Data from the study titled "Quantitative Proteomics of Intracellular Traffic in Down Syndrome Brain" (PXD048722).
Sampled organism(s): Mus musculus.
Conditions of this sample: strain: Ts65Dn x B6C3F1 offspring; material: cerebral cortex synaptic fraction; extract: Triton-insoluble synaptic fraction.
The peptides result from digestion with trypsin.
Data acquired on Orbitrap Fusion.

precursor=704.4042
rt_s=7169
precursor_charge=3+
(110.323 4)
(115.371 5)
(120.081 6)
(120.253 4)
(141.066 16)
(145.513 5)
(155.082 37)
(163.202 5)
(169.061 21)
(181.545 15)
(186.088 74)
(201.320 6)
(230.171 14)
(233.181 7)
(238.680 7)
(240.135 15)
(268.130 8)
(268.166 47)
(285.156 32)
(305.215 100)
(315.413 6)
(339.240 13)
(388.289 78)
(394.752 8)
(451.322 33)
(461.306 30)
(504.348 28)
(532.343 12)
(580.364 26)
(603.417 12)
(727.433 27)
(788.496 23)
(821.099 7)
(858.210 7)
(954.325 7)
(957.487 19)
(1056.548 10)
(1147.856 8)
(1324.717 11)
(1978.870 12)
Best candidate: ANVAK(+304.21)PGLVDDFEK(+304.21) (almost certain)
Calculated mass: 2110.1920 Da | Matched intensity: 55% | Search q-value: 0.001 | From protein: ATP synthase peripheral stalk subunit d, mitochondrial (Atp5pd, Q9DCX2) | Protein's organism: Mus musculus | Observed mass: 2110.191 Da | Order not shown by the fragments: A1-N2, A4-K5, P6-L8
Interpreted peaks:
- 451.32: y1 +K(+304.21)
- 580.36: y2 +E
- 727.43: y3 +F
- 957.49: y5 +DD
- 1056.55: y6 +V
- 186.09: b2 +AN
- 285.16: b3 +V
- 788.50: b5 +AK(+304.21)
- 394.75: b5²⁺
- 169.06: b2-NH3
- 268.13: b3-NH3
- 268.17: internal PGL
- 603.42: internal VAK(+304.21)
- 120.08: immonium F
- 305.22: whole tag